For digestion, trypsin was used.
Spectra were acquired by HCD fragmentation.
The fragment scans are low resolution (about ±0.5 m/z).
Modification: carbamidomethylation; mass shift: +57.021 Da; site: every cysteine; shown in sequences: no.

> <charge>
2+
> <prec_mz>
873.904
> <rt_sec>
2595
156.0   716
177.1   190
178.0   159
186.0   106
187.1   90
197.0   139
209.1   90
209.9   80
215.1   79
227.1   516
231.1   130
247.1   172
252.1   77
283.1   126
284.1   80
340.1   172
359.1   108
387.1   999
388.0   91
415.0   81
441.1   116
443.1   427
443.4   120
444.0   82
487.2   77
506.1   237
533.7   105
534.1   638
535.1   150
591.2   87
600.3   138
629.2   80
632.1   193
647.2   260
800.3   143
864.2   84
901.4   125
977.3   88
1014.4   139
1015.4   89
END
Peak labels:
  247.1 y2
  632.1 b6
  800.3 b8
  901.4 b9
  1014.4 b10
  600.3 b12++
  359.1 y3-NH3
  283.1 b3-H2O
  1015.4 b10 isotope
Peptide: GDKESDPATINAATELD
Confidence in the match: 85%
Not ruled out: GDKESDPATINAATEID (prob. 5%)
Modified residues: none
Calculated mass: 1745.7956 Da
Explained intensity: 16%
Backbone bonds with an ion: 6 of 16
Measured neutral mass: 1745.793 Da
Order not fixed by the main ion series: G1-D6, P7-A8, N11-A12, A13-E15, L16-D17